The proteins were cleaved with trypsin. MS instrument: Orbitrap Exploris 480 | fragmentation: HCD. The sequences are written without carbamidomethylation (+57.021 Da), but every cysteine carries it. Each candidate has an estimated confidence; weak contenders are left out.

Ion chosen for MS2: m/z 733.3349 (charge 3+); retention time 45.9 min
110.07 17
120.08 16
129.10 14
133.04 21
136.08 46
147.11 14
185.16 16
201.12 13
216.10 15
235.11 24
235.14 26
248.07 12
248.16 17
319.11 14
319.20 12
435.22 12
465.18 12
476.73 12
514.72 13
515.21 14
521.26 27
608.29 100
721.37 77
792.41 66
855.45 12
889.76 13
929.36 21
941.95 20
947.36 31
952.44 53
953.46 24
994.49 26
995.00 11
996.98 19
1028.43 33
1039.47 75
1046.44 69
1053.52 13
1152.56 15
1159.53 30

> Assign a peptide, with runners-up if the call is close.
DFTCHQGTVLSCAISSDATK
P(correct): 99%

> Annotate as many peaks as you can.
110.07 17 immonium H
120.08 16 immonium F
129.10 14 y1-H2O
133.04 21 immonium C(cam)
136.08 46 n/a
147.11 14 y1
185.16 16 n/a
201.12 13 internal-TV
216.10 15 n/a
235.11 24 a2
235.14 26 n/a
248.07 12 internal-SC
248.16 17 y2
319.11 14 internal-SCA
319.20 12 y3
435.22 12 n/a
465.18 12 b8-H2O(2+)
476.73 12 y9(2+)
514.72 13 b9-H2O(2+)
515.21 14 b9-NH3(2+)
521.26 27 y5
608.29 100 y6
721.37 77 y7
792.41 66 y8
855.45 12 n/a
889.76 13 n/a
929.36 21 b8-H2O
941.95 20 n/a
947.36 31 b8
952.44 53 y9
953.46 24 n/a
994.49 26 n/a
995.00 11 n/a
996.98 19 n/a
1028.43 33 b9-H2O
1039.47 75 y10
1046.44 69 b9
1053.52 13 n/a
1152.56 15 y11
1159.53 30 b10

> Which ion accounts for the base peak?
Ion: y6. m/z: 608.29. Corresponds to the last 6 residues (SSDATK), charge 1+.

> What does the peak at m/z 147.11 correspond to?
At m/z 147.11: y1, corresponding to the last residue (K), charge 1+.

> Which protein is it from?
Apoptotic protease-activating factor 1 (Apaf1, O88879), residues 1080 to 1099.